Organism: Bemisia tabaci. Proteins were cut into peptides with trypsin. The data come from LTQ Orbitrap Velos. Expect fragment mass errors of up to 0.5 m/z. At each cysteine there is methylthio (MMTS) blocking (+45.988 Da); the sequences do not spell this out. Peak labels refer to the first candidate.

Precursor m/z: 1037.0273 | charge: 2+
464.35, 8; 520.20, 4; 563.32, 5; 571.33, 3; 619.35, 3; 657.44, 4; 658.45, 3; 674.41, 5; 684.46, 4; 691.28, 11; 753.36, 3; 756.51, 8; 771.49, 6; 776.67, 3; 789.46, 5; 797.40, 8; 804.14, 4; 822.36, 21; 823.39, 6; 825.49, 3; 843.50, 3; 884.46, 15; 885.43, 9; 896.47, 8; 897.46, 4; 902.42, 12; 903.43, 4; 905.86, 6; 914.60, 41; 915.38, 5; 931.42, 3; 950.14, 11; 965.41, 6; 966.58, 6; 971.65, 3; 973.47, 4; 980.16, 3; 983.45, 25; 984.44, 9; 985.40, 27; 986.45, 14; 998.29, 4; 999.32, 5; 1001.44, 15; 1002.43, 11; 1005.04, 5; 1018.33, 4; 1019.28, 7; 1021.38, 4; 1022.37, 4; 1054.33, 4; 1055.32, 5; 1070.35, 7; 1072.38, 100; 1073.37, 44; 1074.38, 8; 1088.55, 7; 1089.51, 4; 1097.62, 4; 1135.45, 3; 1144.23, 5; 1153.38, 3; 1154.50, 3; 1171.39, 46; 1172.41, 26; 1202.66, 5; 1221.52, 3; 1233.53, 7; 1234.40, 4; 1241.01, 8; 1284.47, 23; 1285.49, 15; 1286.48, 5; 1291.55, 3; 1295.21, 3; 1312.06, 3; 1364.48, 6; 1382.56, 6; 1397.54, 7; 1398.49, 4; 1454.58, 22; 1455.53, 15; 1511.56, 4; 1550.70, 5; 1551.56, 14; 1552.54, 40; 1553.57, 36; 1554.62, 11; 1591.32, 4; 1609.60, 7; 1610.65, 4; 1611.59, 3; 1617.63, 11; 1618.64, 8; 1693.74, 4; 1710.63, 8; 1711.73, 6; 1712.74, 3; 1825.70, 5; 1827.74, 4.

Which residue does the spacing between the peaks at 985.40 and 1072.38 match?
The step is 86.98; serine (S) has residue mass 87.03 and matches it.

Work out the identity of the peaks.
y4 = 464.35, y5 = 563.32, b6 = 619.35, y6 = 691.28, b8 = 789.46, y7 = 822.36, y7 isotope = 823.39, b9-H2O = 884.46, b9-H2O isotope = 885.43, b9 = 902.42, b9 isotope = 903.43, y16^2 = 914.60, y17^2 = 950.14, a10 = 973.47, b10-H2O = 983.45, b10-H2O isotope = 984.44, y8 = 985.40, y8 isotope = 986.45, b10 = 1001.44, b10 isotope = 1002.43, y9-H2O = 1054.33, y9-NH3 = 1055.32, y9 = 1072.38, y9 isotope = 1073.37, b11 = 1088.55, b11 isotope = 1089.51, y10-H2O = 1153.38, y10 = 1171.39, y10 isotope = 1172.41, b12-H2O = 1233.53, b12-H2O isotope = 1234.40, y11 = 1284.47, y11 isotope = 1285.49, b13-H2O = 1364.48, b13 = 1382.56, y12 = 1397.54, y12 isotope = 1398.49, y13 = 1454.58, y13 isotope = 1455.53, b15 = 1609.60, b15 isotope = 1610.65, y14 = 1617.63, y14 isotope = 1618.64, b16-NH3 = 1693.74, b16 = 1710.63, b16 isotope = 1711.73, b17 = 1825.70, y16 = 1827.74

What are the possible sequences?
- SSAPIYGLLVSYMQVTDTK (99%)

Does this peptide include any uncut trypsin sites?
Missed sites: 0.